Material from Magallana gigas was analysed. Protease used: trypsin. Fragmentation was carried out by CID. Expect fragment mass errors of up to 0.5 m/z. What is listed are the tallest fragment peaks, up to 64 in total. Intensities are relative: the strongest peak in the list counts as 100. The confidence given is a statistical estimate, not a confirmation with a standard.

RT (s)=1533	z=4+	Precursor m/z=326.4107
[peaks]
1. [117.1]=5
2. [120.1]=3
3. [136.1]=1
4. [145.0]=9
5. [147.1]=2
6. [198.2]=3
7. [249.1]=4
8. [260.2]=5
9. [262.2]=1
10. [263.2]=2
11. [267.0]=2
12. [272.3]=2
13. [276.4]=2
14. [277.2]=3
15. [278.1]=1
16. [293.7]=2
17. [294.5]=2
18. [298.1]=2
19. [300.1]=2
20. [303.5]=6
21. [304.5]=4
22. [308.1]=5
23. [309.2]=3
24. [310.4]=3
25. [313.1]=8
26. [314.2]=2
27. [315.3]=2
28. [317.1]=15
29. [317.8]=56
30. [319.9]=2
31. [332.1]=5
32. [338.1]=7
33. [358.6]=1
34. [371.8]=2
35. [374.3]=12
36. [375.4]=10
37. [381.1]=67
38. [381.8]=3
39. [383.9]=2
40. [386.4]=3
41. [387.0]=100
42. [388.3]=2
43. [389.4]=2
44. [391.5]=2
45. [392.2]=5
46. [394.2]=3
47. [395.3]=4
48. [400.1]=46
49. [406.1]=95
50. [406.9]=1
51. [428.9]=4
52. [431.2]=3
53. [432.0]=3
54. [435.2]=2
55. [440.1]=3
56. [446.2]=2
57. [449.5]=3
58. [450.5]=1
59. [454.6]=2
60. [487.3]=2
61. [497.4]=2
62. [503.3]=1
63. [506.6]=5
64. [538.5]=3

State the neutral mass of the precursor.
Multiplying (m/z − 1.00728) by 4 gives a neutral mass of 1301.614 Da.

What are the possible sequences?
SGFNHVEHTFK [secure]

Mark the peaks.
117.1  a2
120.1  Imm-F
145.0  b2
381.1  y6++
387.0  y9+++
395.3  y3
406.1  b4 or y10+++

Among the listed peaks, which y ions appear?
y3, y6 and y9.

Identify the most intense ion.
It is y9+++ at m/z 387.0: the last 9 residues (FNHVEHTFK), charge 3+.

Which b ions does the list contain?
b2.